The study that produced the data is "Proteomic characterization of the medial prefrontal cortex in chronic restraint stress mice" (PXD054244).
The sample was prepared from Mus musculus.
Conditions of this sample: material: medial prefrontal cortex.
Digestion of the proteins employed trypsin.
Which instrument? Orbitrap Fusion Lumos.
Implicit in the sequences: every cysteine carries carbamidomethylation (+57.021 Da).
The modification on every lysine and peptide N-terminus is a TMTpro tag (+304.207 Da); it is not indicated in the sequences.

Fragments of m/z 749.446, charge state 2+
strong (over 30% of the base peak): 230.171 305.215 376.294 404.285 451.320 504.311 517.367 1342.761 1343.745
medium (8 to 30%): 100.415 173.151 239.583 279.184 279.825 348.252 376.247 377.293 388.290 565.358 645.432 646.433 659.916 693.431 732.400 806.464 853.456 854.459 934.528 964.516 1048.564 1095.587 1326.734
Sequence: VIQCQNK
Assignment confidence: strong
PTMs: only the fixed ones
Molecular formula: C52[13C]14H114N14[15N]4O18S
Monoisotopic mass: 1496.8630 Da
Backbone bonds with an ion: 6 of 6
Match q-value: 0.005
Protein's organism: Mus musculus
Order not shown by the fragments: none
Interpreted peaks: 451.320 y1 | 565.358 y2 | 693.431 y3 | 853.456 y4 | 404.285 b1 | 517.367 b2 | 645.432 b3 | 376.294 a1 | 305.215 tag ion